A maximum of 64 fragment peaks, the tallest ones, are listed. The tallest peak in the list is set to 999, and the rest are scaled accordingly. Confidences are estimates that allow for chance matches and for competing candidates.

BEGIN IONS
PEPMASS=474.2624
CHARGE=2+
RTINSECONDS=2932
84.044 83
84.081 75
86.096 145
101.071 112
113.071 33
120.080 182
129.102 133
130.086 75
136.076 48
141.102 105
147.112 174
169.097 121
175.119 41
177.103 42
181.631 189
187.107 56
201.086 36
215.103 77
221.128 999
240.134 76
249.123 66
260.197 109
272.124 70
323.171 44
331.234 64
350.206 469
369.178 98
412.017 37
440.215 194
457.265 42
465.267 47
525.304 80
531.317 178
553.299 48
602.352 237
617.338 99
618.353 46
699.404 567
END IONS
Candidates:
1. TFPAAEALK | 99%
PTMs: none
Molecular formula: C44H70N10O13
Monoisotopic mass: 946.5124 Da
Matched intensity: 81%
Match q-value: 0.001
Specificity: one end was not made by the enzyme
Residues the ladder does not order: T1-F2, A5-E6
Fragment assignments:
84.044 immonium E-H2O
84.081 immonium K-NH3
86.096 immonium L/I
120.080 immonium F
129.102 y1-H2O
130.086 y1-NH3
141.102 internal PA-CO
147.112 y1
169.097 internal PA
201.086 internal AE
221.128 a2
240.134 internal PAA
249.123 b2
260.197 y2
272.124 internal AAE
331.234 y3
350.206 y7(2+)
369.178 internal PAAE
440.215 internal PAAEA
531.317 y5
553.299 internal PAAEAL
602.352 y6
699.404 y7

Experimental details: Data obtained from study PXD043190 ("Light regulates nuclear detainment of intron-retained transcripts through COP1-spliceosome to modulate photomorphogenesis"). Taxon: Arabidopsis thaliana. Experimental condition: genotype: DCS2 overexpression (YFP tag); treatment: immunoprecipitation bait DCS2 (YFP tag). Digestion of the proteins employed trypsin. The mass spectrometer used was Orbitrap Fusion, with HCD as the fragmentation method.